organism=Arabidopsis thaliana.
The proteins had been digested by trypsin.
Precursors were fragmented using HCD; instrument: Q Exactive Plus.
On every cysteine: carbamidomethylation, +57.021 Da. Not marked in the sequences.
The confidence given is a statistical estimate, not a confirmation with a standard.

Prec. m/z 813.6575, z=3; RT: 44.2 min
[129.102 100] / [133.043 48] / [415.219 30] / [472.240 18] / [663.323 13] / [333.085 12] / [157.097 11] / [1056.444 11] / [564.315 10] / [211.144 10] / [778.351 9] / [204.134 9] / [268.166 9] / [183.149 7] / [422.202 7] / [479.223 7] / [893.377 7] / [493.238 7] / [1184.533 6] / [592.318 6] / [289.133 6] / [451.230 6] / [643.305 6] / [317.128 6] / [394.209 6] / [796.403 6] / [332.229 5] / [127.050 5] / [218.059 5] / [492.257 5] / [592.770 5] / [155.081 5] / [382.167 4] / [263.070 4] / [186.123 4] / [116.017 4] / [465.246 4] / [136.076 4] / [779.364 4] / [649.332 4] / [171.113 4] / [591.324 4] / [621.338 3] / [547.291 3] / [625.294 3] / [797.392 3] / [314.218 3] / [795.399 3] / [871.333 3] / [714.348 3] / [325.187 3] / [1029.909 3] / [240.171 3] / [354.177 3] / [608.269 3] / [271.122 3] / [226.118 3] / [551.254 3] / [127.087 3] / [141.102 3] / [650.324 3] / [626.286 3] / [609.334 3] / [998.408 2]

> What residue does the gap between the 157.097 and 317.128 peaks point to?
Peak-to-peak difference 160.031; matches cysteine (C) with carbamidomethylation, residue mass 160.031.

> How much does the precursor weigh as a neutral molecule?
Evaluating 3 × (m/z − 1.00728) gives 2437.951 Da.

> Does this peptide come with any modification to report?
Yes. Present: oxidation on M6 and oxidation on M8.

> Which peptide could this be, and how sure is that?
1) GVCGDM(ox)DM(ox)DEIKYDDGNCKGK (0.99)

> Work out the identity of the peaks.
204.134 [y2 +GK], 332.229 [y3 +K], 492.257 [y4 +C], 663.323 [y6 +GN], 778.351 [y7 +D], 893.377 [y8 +D], 1056.444 [y9 +Y], 1184.533 [y10 +K], 592.770 [y10++], 157.097 [b2 +GV], 317.128 [b3 +C], 186.123 [y2-H2O], 314.218 [y3-H2O], 129.102 [a2], 289.133 [a3], 333.085 [internal CGD], 133.043 [imm(C(cam))], 136.076 [imm(Y)]

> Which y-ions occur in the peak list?
y2, y3, y4, y6, y7, y8, y9 and y10.